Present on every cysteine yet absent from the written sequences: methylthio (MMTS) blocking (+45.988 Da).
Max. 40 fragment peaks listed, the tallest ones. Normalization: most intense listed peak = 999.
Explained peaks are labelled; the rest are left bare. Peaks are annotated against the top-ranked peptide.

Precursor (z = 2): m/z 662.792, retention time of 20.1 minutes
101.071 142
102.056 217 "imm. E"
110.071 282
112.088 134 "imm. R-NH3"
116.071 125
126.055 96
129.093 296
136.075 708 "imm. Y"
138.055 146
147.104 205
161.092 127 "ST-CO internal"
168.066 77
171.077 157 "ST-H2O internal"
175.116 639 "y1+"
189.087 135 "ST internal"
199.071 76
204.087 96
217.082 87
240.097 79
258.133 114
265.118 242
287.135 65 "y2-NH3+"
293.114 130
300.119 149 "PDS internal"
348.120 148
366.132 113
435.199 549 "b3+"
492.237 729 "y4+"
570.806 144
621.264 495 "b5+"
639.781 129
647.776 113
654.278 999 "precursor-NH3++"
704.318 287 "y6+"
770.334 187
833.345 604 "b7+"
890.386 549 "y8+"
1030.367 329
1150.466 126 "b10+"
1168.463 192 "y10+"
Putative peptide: RYN(+0.98)GEPDSTER 99%
Modifications: deamidation on N3; Elemental formula: C53H81N17O23; Matched intensity: 67%; Bond coverage: 5 of 10; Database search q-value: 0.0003; Residues whose order the peaks leave open: Y2-N3, G4-E5, P6-D7, S8-E10

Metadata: The sample was prepared from Gallus gallus. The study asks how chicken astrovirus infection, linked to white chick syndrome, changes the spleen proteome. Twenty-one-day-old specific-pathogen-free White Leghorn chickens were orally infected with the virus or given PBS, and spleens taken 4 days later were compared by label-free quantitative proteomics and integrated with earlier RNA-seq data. Sample conditions: strain: specific-pathogen-free White Leghorn; material: spleen; time: 4 days post-infection. The protein sample was treated with trypsin for digestion. Mass spectrometer used: Q Exactive.